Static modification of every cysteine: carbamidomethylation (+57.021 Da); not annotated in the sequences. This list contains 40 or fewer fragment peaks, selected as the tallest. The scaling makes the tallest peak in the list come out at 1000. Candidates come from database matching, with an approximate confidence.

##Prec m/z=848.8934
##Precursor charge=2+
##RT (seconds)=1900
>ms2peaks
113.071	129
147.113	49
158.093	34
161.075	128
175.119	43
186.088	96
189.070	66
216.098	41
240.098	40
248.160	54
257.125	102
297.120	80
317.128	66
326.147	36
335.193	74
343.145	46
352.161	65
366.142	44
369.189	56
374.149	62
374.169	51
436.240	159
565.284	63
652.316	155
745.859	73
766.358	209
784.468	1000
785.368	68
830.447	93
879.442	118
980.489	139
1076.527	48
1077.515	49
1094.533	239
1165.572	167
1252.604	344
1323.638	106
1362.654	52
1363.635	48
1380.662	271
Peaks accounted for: y12 = 1252.604, y14 = 1380.662, y10 = 1094.533, y7 = 766.358, y11 = 1165.572, y4 = 436.240, y6 = 652.316, y9 = 980.489, a2 = 161.075, y8 = 879.442, y13 = 1323.638, internal-QGA = 257.125, internal-QG = 186.088, y3 = 335.193, y15-H2O++ = 745.859, b2 = 189.070, b3 = 317.128, y5 = 565.284, b4 = 374.149, y2 = 248.160, y14-H2O = 1362.654, internal-SANT = 374.169, y1 = 147.113, y10-NH3 = 1077.515, y14-NH3 = 1363.635, y10-H2O = 1076.527, internal-NT = 216.098, internal-QG-CO = 158.093
First choice: GMQGASANTLNSETSTK
Certainty: 99%
Modified residues: none; Error: -0.7 ppm; Share of listed intensity explained: 64%; Backbone bonds with an ion: 15 of 16; Residues whose order the peaks leave open: G1-M2

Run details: The sample is from Homo sapiens. Sample details: clinical group: histologically normal; time: adult; material: natural killer cells; extract: SDS-PAGE gel protein fractionation; method: gel fractionation, LTQ Orbitrap Elite; fraction: 12. Cleaved with trypsin. Fragmentation: HCD.